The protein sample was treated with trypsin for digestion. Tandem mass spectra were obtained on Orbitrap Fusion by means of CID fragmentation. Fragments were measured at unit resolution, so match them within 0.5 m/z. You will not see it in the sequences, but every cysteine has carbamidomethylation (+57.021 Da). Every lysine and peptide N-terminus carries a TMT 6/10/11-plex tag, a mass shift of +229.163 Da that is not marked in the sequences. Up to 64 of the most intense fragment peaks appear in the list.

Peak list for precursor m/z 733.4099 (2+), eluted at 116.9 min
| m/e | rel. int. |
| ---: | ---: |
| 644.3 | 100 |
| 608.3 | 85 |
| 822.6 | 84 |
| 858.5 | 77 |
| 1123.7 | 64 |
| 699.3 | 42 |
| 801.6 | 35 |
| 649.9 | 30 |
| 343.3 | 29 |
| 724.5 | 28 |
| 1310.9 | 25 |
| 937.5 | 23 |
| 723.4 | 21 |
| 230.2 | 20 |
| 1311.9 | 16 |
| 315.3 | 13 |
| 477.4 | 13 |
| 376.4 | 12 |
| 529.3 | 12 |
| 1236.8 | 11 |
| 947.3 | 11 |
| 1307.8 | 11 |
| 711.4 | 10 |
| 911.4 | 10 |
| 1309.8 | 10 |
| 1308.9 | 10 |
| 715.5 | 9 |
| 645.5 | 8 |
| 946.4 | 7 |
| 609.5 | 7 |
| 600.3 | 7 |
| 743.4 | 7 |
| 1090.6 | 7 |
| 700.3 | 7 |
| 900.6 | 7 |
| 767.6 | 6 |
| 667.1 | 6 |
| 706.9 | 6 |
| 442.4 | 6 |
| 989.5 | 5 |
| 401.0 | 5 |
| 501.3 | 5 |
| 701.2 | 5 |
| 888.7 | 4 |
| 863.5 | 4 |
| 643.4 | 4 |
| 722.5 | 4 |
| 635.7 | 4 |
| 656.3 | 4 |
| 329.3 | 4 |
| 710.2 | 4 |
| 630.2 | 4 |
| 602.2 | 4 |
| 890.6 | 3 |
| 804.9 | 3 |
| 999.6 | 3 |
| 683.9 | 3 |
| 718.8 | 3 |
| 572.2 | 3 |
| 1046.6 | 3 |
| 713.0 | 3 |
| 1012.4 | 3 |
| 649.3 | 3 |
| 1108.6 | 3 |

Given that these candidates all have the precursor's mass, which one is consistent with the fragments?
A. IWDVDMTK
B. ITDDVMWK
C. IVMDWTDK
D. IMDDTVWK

A, i.e. IWDVDMTK. Series b and y, matched ions: 14 for A, 4 for B, 5 for C and 5 for D.

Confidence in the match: very strong
Peak identities:
- a_1, 315.3
- b_1, 343.3
- y_1, 376.4
- y_2, 477.4
- a_2, 501.3
- b_2, 529.3
- y_3, 608.3
- y_3 M+1, 609.5
- b_3, 644.3
- b_3 M+1, 645.5
- a_4, 715.5
- y_4, 723.4
- p-H2O^2+, 724.5
- b_4, 743.4
- y_5, 822.6
- b_5, 858.5
- y_6, 937.5
- b_6, 989.5
- b_7, 1090.6
- y_7, 1123.7